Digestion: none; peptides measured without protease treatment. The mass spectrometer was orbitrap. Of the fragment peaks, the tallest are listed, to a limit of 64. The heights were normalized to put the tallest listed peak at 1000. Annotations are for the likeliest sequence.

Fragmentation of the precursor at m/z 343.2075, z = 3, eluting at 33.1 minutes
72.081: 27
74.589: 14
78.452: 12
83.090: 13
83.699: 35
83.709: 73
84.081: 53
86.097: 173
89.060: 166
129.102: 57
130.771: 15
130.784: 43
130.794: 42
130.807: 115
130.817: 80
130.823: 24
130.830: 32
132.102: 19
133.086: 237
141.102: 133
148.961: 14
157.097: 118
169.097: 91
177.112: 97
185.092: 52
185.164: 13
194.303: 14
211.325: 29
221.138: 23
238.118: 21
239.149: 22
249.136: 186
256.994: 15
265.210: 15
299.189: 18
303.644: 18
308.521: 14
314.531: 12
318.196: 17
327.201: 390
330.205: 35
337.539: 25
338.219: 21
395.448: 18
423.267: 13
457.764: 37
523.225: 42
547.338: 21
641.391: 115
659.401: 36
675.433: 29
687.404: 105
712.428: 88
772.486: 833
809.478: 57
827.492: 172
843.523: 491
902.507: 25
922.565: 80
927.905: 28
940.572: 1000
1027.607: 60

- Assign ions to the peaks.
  [(132.102, "y1"), (547.338, "y4"), (675.433, "y5"), (338.219, "y5²⁺"), (772.486, "y6"), (843.523, "y7"), (940.572, "y8"), (185.092, "b2"), (238.118, "b3-H2O"), (157.097, "a2"), (1027.607, "parent"), (141.102, "int. PA-CO"), (169.097, "int. PA"), (641.391, "int. PKRMK"), (84.081, "Imm-K-NH3"), (86.097, "Imm-L/I")]

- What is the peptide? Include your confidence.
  {"SPAPKRMKL": "99%"}

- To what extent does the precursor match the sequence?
  Using the theoretical m/z of 343.2075, one obtains an error of -0.1 ppm.

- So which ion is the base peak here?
  The peak at m/z 940.572 is y8: the last 8 residues (PAPKRMKL), charge 1+.

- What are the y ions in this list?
  y1, y4, y5, y6, y7 and y8.